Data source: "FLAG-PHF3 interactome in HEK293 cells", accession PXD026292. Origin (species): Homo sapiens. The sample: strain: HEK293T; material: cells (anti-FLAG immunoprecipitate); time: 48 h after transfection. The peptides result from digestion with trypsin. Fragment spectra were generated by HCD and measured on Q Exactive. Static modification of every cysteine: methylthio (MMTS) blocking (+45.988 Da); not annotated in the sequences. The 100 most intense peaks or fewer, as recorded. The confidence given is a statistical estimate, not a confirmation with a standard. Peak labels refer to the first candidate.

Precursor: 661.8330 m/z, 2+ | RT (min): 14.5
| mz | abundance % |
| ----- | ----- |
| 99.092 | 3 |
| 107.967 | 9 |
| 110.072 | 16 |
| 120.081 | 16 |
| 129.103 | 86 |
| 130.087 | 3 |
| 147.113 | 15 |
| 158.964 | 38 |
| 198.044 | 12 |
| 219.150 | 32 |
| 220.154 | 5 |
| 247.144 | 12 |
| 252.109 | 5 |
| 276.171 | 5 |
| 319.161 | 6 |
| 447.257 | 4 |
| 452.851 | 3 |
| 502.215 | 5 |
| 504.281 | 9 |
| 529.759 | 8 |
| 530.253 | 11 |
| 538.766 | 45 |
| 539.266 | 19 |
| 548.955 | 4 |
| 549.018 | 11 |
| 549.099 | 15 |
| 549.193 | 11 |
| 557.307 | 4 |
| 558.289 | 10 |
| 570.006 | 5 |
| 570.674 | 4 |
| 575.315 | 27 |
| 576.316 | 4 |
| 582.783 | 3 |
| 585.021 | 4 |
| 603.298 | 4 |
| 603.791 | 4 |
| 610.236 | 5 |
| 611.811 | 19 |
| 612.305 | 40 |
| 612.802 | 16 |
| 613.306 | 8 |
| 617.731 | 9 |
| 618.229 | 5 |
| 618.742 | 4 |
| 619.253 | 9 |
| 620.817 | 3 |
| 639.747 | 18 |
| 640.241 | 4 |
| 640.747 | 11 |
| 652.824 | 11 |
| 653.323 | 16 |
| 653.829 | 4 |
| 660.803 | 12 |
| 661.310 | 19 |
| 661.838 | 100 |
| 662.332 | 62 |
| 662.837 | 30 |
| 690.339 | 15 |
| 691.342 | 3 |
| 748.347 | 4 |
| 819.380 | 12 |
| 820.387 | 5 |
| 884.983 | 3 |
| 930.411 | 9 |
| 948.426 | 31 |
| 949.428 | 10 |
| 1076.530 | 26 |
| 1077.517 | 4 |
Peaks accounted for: 661.838 (p++) | 129.103 (y1-H2O) | 538.766 (y9++) | 612.305 (y10++) | 219.150 (a2) | 948.426 (y8) | 575.315 (y5) | 1076.530 (y9) | 539.266 (y9++ isotope) | 612.802 (y10++ isotope) | 653.323 (p-NH3++) | 120.081 (imm. F) | 690.339 (y6) | 147.113 (y1) | 247.144 (b2) | 819.380 (y7) | 530.253 (y9-NH3++) | 652.824 (p-H2O++) | 949.428 (y8 isotope) | 558.289 (y5-NH3) | 930.411 (y8-H2O) | 504.281 (b4) | 613.306 (y10++ 2nd isotope) | 529.759 (y9-H2O++) | 319.161 (y3) | 276.171 (int(FK)) | 820.387 (y7 isotope) | 502.215 (int(KEEN[Deamidated])) | 220.154 (a2 isotope) | 603.791 (y10-NH3++) | 653.829 (p-NH3++ isotope) | 557.307 (y5-H2O) | 447.257 (y4) | 748.347 (b6) | 603.298 (y10-H2O++) | 576.316 (y5 isotope) | 691.342 (y6 isotope) | 130.087 (y1-NH3)
Candidate peptides:
- VFKEEN[Deamidated]QKGDK | high
PTMs: deamidation on N6; Formula: C57H91N15O21; Calculated mass: 1321.6514 Da; Matched intensity: 64%; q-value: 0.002; Taxon: Homo sapiens; Order not fixed by the main ion series: G9-D10